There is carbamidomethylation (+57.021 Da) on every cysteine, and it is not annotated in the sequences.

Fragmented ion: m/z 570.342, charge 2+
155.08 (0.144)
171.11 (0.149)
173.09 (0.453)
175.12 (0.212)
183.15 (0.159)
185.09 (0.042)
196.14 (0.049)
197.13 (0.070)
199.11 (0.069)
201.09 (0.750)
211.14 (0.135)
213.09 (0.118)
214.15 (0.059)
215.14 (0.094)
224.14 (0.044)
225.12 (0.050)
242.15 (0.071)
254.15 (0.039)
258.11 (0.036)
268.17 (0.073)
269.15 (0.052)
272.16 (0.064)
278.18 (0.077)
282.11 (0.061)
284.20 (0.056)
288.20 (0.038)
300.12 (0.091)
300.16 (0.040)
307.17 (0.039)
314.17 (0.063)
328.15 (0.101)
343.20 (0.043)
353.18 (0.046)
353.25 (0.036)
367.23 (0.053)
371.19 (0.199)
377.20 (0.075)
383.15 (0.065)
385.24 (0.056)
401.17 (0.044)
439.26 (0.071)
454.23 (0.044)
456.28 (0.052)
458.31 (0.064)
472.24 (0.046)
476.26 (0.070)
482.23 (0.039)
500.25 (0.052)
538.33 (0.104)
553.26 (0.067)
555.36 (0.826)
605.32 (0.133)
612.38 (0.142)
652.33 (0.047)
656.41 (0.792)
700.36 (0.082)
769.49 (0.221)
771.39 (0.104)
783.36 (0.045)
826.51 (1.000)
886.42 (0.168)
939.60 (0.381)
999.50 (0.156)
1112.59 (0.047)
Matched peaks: y1 at 175.12; y2 at 288.20; y4 at 458.31; y5 at 555.36; y5^2 at 278.18; y6 at 656.41; y7 at 769.49; y8 at 826.51; y9 at 939.60; b2 at 201.09; b3 at 314.17; b4 at 371.19; y5-NH3 at 538.33; b4-H2O at 353.18; a2 at 173.09; a4 at 343.20; internal-PG at 155.08; internal-LG at 171.11; internal-IT-H2O at 197.13; internal-IT at 215.14; internal-GIT-H2O at 254.15; internal-PGL at 268.17; internal-GIT at 272.16; internal-LGI at 284.20; internal-ELG at 300.16; internal-LGIT at 385.24
ID: AELGITPGLIR (near certain, 99%)
Chemical formula: C51H90N14O15 | Theoretical neutral mass: 1138.6710 Da | Matched intensity: 68% | Bond coverage: 8 of 10 | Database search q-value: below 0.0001 | Source protein: O-succinylhomoserine sulfhydrylase (metZ, Q5LTR2) | Species: Ruegeria pomeroyi | Measured neutral mass: 1138.669 Da
Probably co-isolated: TPDSVPLLDASHVAMR/3 at m/z 570.29, with b2 at 199.11; y3 at 377.20; b4 at 401.17; y4 at 476.26; y6 at 700.36; y7 at 771.39; y8 at 886.42; y9 at 999.50; y10 at 1112.59

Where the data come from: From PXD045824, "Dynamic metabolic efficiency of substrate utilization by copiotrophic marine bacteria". The study's record names Alteromonas macleodii and Ruegeria pomeroyi DSS-3. Sample conditions: strain: DSS-3; material: cells; medium: acetate. For digestion, trypsin was used. Analysis was carried out on Orbitrap Fusion.